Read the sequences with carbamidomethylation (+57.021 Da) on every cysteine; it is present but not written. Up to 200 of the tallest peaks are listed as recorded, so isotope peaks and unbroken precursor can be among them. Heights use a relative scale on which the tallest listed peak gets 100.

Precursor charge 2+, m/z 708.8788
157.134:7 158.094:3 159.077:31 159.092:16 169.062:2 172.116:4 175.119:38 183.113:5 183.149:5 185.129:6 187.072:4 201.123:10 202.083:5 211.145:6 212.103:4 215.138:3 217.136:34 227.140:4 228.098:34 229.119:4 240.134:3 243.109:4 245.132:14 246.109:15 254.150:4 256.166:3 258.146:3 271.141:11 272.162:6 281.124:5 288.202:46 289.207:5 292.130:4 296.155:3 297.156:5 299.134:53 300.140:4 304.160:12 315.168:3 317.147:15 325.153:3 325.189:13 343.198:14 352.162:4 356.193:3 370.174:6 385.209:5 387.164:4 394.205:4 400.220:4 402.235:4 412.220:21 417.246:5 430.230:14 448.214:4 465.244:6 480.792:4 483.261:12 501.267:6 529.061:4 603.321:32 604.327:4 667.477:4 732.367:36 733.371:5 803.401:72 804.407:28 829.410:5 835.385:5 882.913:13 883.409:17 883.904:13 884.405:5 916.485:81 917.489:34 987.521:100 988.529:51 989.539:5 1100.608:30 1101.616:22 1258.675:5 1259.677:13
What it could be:
1) SASALALAEWLER (confident)
Modified residues: none | Monoisotopic mass: 1415.7409 Da | Mass error: +1.5 ppm | Backbone bonds with an ion: 11 of 12 | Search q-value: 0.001 | Observed mass: 1415.743 Da | Order taken from the database: S1-A2
Ions assigned: 175.12 = y1; 304.16 = y2; 417.25 = y3; 603.32 = y4; 732.37 = y5; 803.40 = y6; 916.49 = y7; 987.52 = y8; 1100.61 = y9; 1258.68 = y11; 159.08 = b2; 246.11 = b3; 317.15 = b4; 430.23 = b5; 501.27 = b6; 158.09 = y1-NH3; 400.22 = y3-NH3; 228.10 = b3-H2O; 299.13 = b4-H2O; 412.22 = b5-H2O; 483.26 = b6-H2O; 402.24 = a5; 157.13 = int AL-CO; 185.13 = int AL; 254.15 = int SAL-H2O; 256.17 = int ALA; 272.16 = int SAL; 343.20 = int ASAL; 385.21 = int ALAE; 387.16 = int AEW; 159.09 = immonium W; 300.14 = b4-H2O M+1; 604.33 = y4 M+1; 733.37 = y5 M+1; 804.41 = y6 M+1; 917.49 = y7 M+1; 988.53 = y8 M+1; 989.54 = y8 M+2; 1101.62 = y9 M+1

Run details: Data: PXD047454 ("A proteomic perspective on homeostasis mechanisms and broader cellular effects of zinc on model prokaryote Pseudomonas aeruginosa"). Derived from Pseudomonas aeruginosa PAO1. Conditions of this sample: material: cells; medium: M9 minimal medium; time: 16 h (mid-log phase). Digestion protease: trypsin. For these measurements the instrument was Q Exactive.